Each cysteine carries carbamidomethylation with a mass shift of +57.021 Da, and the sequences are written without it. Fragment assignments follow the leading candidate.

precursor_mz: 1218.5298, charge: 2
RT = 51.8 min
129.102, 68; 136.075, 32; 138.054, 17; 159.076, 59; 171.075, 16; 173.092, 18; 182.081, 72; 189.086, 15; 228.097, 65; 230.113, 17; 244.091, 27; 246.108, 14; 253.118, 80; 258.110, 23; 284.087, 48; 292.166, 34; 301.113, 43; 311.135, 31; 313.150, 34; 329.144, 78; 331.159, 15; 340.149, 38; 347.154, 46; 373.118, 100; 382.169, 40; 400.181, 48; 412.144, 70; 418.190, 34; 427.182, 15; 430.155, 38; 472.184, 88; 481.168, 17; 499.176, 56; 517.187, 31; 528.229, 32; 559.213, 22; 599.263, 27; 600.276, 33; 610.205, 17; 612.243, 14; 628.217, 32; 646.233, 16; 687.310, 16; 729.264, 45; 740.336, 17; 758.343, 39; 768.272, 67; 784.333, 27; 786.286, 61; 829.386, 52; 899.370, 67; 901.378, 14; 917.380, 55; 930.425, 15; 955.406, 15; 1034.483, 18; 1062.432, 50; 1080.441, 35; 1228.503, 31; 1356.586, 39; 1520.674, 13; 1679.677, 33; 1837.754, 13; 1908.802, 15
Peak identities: 182.081 [y1], 253.118 [y2], 340.149 [y3], 427.182 [y4], 528.229 [y5], 599.263 [y6], 1228.503 [y12], 1356.586 [y13], 430.155 [b4], 517.187 [b5], 646.233 [b6], 917.380 [b9], 1080.441 [b10], 1837.754 [b17], 1908.802 [b18], 284.087 [b3-H2O], 412.144 [b4-H2O], 499.176 [b5-H2O], 628.217 [b6-H2O], 729.264 [b7-H2O], 786.286 [b8-H2O], 899.370 [b9-H2O], 1062.432 [b10-H2O], 159.076 [a2], 171.075 [int. TS-H2O], 173.092 [int. AT], 189.086 [int. TS], 228.097 [int. SSA-H2O], 230.113 [int. SAA], 244.091 [int. DQ], 246.108 [int. SSA], 292.166 [int. YK], 301.113 [int. GDQ], 331.159 [int. SAAT], 347.154 [int. ATSS], 373.118 [int. PCD], 472.184 [int. PCDV], 559.213 [int. PCDVS], 136.075 [imm Y]
Potential peptides:
  EGDQSETGLYKPCDVSAATSSAY [0.99]
Intensity explained: 67%
Source protein: Golgi-associated RAB2 interactor protein 3 (GARIN3, Q8TC56)
Neutral mass: 2435.045 Da
Order not shown by the fragments: E1-Q4, T7-L9, P12-A17

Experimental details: Species sampled: Homo sapiens. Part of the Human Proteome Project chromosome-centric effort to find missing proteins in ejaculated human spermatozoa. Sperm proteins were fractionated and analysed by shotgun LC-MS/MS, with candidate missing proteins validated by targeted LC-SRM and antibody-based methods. Sample conditions: material: ejaculated spermatozoa. Ion dissociation was performed by HCD.